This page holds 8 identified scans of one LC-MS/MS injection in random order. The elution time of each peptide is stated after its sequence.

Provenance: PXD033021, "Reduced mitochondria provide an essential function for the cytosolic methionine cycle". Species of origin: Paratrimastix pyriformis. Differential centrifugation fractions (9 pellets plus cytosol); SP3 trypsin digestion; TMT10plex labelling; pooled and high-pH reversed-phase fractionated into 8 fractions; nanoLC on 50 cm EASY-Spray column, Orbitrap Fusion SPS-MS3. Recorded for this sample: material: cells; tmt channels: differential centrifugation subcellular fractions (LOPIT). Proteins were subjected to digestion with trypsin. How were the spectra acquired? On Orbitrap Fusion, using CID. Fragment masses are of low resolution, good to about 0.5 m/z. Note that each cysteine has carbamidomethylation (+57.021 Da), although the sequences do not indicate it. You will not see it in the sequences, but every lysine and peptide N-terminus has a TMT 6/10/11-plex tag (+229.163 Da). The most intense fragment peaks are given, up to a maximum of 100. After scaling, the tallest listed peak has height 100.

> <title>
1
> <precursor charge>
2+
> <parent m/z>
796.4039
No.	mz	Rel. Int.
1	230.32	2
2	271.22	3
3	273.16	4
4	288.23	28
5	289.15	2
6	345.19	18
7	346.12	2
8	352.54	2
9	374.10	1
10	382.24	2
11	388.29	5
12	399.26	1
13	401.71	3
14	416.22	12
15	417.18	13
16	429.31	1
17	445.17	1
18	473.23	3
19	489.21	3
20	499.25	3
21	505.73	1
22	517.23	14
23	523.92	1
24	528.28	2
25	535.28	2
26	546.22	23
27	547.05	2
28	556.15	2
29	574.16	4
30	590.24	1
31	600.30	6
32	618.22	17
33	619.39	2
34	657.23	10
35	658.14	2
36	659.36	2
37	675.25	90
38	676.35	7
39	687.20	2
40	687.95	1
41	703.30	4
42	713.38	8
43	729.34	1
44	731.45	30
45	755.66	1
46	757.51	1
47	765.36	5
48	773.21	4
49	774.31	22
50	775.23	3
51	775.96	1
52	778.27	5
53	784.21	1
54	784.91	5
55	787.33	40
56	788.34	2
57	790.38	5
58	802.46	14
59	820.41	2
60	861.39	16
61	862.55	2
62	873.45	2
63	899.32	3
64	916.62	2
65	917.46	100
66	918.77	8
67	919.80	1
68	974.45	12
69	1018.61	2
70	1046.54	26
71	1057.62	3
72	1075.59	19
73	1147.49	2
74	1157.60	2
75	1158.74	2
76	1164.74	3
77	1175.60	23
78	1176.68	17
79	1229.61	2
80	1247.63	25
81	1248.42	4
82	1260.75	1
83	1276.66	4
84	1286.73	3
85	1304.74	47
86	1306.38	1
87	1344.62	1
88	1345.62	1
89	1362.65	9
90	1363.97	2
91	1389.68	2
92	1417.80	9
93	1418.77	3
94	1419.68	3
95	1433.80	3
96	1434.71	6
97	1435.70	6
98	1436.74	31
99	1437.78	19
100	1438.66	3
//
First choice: DATTLADEEELR
How sure: confident
Other possibilities: none close
Annotation: y2-NH3 at 271.22; y2 at 288.23; b1 at 345.19; a2 at 388.29; b2 at 416.22; y3 at 417.18; a3 at 489.21; b3-H2O at 499.25; b3 at 517.23; y4 at 546.22; y4 isotope at 547.05; b4-H2O at 600.30; b4 at 618.22; b4 isotope at 619.39; y5-H2O at 657.23; y5-H2O isotope at 658.14; y5 at 675.25; y5 isotope at 676.35; b5-H2O at 713.38; b5 at 731.45; prec-H2O++ at 787.33; y6 at 790.38; b6 at 802.46; y7 at 861.39; y7 isotope at 862.55; b7 at 917.46; y8 at 974.45; a8 at 1018.61; b8 at 1046.54; y9-H2O at 1057.62; y9 at 1075.59; b9 at 1175.60; y11 at 1247.63; a10 at 1276.66; b10-H2O at 1286.73; b10 at 1304.74; b11 at 1417.80; b11 isotope at 1418.77
RT (min): 78.8

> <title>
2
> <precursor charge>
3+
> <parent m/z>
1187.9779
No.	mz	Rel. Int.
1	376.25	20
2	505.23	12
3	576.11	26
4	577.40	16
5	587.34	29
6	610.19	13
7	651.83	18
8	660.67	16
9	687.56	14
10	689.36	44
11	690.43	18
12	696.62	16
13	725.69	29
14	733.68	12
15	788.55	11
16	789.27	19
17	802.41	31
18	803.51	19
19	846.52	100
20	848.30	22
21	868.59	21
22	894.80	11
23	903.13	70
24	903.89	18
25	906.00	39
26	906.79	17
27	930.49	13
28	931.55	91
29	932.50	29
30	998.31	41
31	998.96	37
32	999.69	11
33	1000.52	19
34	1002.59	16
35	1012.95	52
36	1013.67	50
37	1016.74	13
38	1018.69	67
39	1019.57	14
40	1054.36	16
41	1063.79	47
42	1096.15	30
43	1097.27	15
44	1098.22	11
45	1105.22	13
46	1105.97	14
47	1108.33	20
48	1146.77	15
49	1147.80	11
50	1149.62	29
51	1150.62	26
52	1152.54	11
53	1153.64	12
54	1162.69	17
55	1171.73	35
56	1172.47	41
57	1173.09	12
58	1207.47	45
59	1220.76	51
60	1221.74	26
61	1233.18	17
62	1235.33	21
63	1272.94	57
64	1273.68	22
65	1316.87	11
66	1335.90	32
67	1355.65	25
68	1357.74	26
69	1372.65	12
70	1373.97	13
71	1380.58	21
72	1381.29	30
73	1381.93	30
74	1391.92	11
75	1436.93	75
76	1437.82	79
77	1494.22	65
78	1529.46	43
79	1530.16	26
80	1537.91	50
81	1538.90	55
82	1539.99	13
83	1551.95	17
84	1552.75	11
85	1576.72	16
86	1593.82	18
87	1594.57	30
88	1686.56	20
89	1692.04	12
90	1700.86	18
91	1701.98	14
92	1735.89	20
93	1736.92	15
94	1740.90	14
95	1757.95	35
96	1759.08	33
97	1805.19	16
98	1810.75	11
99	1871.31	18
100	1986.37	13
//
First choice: KPVFAFATAGQDLGYTTDAMSEILAEK
How sure: confident
Other possibilities: none close
Annotation: y1 at 376.25; y2 at 505.23; b1 at 587.34; y4 at 689.36; y4 isotope at 690.43; b9++ at 696.62; b11++ at 789.27; y5 at 802.41; y5 isotope at 803.51; b12++ at 846.52; b13++ at 903.13; y6 at 931.55; y6 isotope at 932.50; b15++ at 1012.95; y7 at 1018.69; y7 isotope at 1019.57; b16++ at 1063.79; b17-H2O++ at 1105.22; y8 at 1149.62; y8 isotope at 1150.62; b18++ at 1171.73; y20++ at 1172.47; b19++ at 1207.47; y9 at 1220.76; y9 isotope at 1221.74; b20++ at 1272.94; y10 at 1335.90; b9-H2O at 1373.97; b9 at 1391.92; y11 at 1436.93; b24++ at 1494.22; b25++ at 1529.46; y12 at 1537.91; y12 isotope at 1538.90; b26++ at 1593.82; b12 at 1692.04; y13 at 1700.86; y13 isotope at 1701.98; y14 at 1757.95; y14 isotope at 1759.08; b13 at 1805.19
RT (min): 156.9

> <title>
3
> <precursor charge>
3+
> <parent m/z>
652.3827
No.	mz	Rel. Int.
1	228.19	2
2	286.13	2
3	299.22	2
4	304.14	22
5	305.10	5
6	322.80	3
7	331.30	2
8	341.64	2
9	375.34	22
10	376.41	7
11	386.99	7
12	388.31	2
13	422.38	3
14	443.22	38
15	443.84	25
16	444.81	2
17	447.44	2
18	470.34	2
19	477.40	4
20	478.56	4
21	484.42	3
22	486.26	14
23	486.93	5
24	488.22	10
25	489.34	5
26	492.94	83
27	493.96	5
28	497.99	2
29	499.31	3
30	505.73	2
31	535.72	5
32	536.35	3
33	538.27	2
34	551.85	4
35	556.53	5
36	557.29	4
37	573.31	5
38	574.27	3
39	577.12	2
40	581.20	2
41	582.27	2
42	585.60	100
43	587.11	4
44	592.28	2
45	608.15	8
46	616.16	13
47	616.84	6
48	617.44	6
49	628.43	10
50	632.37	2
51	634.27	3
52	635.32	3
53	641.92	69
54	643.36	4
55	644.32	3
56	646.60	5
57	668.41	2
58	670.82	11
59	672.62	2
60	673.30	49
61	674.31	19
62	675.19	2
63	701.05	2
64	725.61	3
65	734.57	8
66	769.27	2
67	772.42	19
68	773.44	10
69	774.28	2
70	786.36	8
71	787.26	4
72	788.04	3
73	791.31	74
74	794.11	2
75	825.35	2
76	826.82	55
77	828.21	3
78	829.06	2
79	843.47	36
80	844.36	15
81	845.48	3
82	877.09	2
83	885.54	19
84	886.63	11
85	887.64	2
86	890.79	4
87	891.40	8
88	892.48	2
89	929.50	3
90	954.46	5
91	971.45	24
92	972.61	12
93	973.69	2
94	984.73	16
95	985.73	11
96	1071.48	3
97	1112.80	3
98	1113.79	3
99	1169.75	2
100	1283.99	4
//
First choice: VLMAQLVQGIGQLAER
How sure: confident
Other possibilities: none close
Annotation: y2 at 304.14; y3 at 375.34; y3 isotope at 376.41; y8++ at 422.38; b6++ at 443.22; y9++ at 486.26; y4 at 488.22; b7++ at 492.94; b3 at 573.31; b9++ at 585.60; y11++ at 592.28; b10++ at 641.92; b11++ at 670.82; y6 at 673.30; y6 isotope at 674.31; b5 at 772.42; b5 isotope at 773.44; y7 at 786.36; y7 isotope at 787.26; b13++ at 791.31; b14++ at 826.82; y8 at 843.47; y8 isotope at 844.36; b6 at 885.54; b6 isotope at 886.63; b15++ at 891.40; y9 at 971.45; y9 isotope at 972.61; b9 at 1169.75
RT (min): 157.1

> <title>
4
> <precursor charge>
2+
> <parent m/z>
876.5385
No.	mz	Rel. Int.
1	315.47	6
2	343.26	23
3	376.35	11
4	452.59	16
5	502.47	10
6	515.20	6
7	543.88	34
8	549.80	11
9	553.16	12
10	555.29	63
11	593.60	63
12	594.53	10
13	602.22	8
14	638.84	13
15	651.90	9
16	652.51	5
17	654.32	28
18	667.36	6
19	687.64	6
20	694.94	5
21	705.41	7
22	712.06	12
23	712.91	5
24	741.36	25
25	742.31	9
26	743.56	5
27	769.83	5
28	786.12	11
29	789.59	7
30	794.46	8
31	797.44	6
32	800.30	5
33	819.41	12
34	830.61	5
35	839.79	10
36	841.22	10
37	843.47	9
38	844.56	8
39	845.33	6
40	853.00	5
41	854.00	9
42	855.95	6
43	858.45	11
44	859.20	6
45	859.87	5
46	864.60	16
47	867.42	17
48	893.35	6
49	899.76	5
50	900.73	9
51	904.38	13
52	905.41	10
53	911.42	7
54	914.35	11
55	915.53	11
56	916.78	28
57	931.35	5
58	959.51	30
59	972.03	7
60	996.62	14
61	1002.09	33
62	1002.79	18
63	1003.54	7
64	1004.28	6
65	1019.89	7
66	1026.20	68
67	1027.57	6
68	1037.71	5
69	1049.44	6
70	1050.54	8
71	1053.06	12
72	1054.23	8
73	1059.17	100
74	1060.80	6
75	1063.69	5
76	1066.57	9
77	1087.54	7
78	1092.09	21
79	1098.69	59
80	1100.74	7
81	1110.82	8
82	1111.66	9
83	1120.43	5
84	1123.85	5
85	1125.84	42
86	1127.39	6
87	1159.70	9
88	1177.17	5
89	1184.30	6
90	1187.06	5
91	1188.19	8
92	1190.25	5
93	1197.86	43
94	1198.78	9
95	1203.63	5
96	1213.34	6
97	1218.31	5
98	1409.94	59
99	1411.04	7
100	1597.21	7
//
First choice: LPDVPTGGPLSLK
How sure: confident
Other possibilities: none close
Annotation: a1 at 315.47; b1 at 343.26; y1 at 376.35; y9++ at 549.80; b3 at 555.29; b4 at 654.32; y12++ at 705.41; y6 at 843.47; prec-H2O++ at 867.42; y7 at 900.73; b9 at 1063.69; y9 at 1098.69; y10 at 1197.86; y10 isotope at 1198.78; y12 at 1409.94; y12 isotope at 1411.04
RT (min): 124.1

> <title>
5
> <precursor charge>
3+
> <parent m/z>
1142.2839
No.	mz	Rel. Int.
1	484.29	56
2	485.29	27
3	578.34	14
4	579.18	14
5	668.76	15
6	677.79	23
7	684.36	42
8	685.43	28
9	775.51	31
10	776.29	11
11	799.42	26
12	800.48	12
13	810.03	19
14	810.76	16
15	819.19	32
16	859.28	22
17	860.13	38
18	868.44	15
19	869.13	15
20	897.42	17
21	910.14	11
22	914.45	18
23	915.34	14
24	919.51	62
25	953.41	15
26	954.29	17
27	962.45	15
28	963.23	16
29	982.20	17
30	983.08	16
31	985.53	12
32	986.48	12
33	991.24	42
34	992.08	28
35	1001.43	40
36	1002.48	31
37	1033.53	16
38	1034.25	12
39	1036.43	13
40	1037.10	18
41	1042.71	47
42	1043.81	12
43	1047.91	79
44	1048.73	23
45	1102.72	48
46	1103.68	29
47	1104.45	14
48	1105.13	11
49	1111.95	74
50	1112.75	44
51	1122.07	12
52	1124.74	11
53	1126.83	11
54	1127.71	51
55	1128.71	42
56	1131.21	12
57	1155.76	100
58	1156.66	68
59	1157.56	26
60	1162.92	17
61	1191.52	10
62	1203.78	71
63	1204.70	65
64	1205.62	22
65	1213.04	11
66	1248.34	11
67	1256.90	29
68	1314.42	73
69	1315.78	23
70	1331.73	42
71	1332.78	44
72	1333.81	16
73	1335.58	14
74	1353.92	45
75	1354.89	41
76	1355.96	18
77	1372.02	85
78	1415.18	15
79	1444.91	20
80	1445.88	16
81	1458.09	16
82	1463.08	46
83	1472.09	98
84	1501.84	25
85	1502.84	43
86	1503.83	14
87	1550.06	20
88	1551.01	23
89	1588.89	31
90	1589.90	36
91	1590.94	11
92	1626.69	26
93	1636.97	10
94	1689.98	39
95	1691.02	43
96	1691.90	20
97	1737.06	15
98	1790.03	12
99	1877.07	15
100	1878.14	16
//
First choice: VRLEEEGIPTPVSVTSGLQTTSDDSLPLVR
How sure: confident
Other possibilities: none close
Annotation: y4 at 484.29; b10++ at 677.79; y6 at 684.36; b12++ at 775.51; y7 at 799.42; y7 isotope at 800.48; b13++ at 819.19; b15-H2O++ at 910.14; y8 at 914.45; b15++ at 919.51; b17-H2O++ at 982.20; b6 at 985.53; b17++ at 991.24; y9 at 1001.43; y9 isotope at 1002.48; b7 at 1042.71; b7 isotope at 1043.81; b18++ at 1047.91; y10 at 1102.72; y10 isotope at 1103.68; b19++ at 1111.95; b8 at 1155.76; b8 isotope at 1156.66; y11 at 1203.78; y11 isotope at 1204.70; b21++ at 1213.04; y12 at 1331.73; b10 at 1353.92; b10 isotope at 1354.89; b25++ at 1415.18; y13 at 1444.91; y13 isotope at 1445.88; y14 at 1501.84; b12 at 1550.06; b12 isotope at 1551.01; y15 at 1588.89; y15 isotope at 1589.90; b13 at 1636.97; y16 at 1689.98; y16 isotope at 1691.02
RT (min): 133.0

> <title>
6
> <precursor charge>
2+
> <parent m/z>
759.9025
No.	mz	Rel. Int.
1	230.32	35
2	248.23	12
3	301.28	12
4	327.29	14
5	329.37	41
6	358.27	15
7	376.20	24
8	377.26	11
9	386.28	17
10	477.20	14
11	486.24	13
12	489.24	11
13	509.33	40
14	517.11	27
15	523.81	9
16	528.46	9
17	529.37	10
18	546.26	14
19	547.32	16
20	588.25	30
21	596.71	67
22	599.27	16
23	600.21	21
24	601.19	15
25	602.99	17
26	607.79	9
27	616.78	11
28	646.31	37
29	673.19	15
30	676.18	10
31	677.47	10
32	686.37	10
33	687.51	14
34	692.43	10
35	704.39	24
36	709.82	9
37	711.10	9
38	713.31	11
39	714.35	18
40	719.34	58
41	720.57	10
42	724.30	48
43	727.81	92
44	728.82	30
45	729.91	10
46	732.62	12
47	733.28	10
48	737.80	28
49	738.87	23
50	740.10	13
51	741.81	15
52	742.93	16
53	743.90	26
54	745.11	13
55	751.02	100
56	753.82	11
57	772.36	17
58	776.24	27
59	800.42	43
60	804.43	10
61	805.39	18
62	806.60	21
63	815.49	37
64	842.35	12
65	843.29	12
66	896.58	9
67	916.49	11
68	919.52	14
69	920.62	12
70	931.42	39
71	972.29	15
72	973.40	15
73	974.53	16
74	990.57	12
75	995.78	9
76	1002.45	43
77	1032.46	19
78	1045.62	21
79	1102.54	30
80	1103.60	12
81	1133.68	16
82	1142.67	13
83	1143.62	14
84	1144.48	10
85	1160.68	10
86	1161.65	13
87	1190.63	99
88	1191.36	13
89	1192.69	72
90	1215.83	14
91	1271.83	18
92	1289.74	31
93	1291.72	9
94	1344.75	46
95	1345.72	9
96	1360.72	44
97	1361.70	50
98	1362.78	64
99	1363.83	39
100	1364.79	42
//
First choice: VGMAMGPTAGIER
How sure: confident
Other possibilities: none close
Annotation: a1 at 301.28; b1 at 329.37; a2 at 358.27; b2 at 386.28; a3 at 489.24; b4 at 588.25; y6 at 646.31; b5 at 719.34; prec-H2O++ at 751.02; y8 at 800.42; y9 at 931.42; b8 at 974.53; y10 at 1002.45; b9 at 1045.62; b10 at 1102.54; b10 isotope at 1103.60; y12 at 1190.63; b12 at 1344.75; b12 isotope at 1345.72
RT (min): 86.7

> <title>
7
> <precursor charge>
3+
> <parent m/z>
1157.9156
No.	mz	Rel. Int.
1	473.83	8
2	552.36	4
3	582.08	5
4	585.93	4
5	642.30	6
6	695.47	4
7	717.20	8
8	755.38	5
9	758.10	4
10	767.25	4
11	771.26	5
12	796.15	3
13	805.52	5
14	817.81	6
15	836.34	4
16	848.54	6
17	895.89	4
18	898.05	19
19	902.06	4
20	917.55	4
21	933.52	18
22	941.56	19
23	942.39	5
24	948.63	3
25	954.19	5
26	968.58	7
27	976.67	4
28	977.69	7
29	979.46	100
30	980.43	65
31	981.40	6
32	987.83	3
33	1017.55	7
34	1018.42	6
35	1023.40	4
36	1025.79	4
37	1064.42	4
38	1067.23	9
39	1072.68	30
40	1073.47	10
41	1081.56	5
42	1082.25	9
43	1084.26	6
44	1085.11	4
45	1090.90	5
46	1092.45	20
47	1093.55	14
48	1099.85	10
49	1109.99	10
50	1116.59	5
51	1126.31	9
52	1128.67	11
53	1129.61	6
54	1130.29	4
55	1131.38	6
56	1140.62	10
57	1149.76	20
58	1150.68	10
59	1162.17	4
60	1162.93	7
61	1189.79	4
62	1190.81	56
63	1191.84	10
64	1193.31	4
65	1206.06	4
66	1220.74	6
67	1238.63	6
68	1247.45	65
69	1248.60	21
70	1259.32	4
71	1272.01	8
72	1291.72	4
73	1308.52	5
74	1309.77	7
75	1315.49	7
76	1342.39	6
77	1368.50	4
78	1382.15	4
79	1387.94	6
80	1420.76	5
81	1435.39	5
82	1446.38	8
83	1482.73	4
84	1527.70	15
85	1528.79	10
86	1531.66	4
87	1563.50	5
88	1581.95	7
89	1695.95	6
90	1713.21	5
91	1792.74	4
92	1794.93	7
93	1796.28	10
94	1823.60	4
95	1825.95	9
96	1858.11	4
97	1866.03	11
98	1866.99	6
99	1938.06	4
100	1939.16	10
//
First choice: LAEVEGLMGPEGDPAVASVEAAGLPDWSFATR
How sure: confident
Other possibilities: none close
Annotation: b4 at 642.30; y6 at 767.25; b16++ at 898.05; b17++ at 933.52; b7 at 941.56; b7 isotope at 942.39; y8 at 979.46; y8 isotope at 980.43; b8 at 1072.68; b20-H2O++ at 1082.25; y9 at 1092.45; y9 isotope at 1093.55; y10 at 1149.76; y10 isotope at 1150.68; b22++ at 1162.17; b23++ at 1190.81; y11 at 1220.74; b24++ at 1247.45; y12 at 1291.72; y13 at 1420.76; b27++ at 1446.38; b13 at 1527.70; b13 isotope at 1528.79; b15 at 1695.95; b16 at 1794.93; b17 at 1866.03; b17 isotope at 1866.99
RT (min): 170.8

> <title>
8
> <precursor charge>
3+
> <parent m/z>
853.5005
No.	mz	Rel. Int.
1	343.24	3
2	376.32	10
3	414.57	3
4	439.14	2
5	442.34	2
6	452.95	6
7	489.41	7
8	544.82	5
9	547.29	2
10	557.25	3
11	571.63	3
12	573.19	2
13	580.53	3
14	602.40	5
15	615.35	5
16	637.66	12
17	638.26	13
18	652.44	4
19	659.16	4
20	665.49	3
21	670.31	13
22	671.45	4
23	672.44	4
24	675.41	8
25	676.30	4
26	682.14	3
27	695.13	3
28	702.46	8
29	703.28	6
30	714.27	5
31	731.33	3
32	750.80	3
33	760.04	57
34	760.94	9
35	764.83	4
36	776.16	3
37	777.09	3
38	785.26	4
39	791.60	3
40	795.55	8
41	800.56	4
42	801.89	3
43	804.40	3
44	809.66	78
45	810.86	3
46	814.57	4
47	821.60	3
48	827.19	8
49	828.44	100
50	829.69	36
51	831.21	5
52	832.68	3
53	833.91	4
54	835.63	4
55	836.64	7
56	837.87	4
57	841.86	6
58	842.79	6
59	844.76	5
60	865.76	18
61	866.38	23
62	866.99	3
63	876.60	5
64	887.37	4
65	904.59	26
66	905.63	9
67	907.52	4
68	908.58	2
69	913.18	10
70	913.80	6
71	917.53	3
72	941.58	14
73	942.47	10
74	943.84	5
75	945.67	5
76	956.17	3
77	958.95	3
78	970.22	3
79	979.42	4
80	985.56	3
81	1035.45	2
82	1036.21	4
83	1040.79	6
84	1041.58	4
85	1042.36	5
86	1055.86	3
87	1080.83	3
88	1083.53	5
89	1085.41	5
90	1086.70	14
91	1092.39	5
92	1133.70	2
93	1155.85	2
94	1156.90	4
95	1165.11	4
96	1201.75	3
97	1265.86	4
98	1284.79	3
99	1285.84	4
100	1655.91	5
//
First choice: IITLPHPSADEDVLPELLK
How sure: confident
Other possibilities: none close
Annotation: b1 at 343.24; y1 at 376.32; y2 at 489.41; b3 at 557.25; b9++ at 580.53; y3 at 602.40; b10++ at 638.26; b4-H2O at 652.44; b4 at 670.31; b4 isotope at 671.45; b12++ at 760.04; b13++ at 809.66; y5 or y13++ at 828.44; b14++ at 866.38; b6 at 904.59; b6 isotope at 905.63; y6 at 941.58; y6 isotope at 942.47; y7 at 1040.79; y8 at 1155.85; y9 at 1284.79
RT (min): 141.5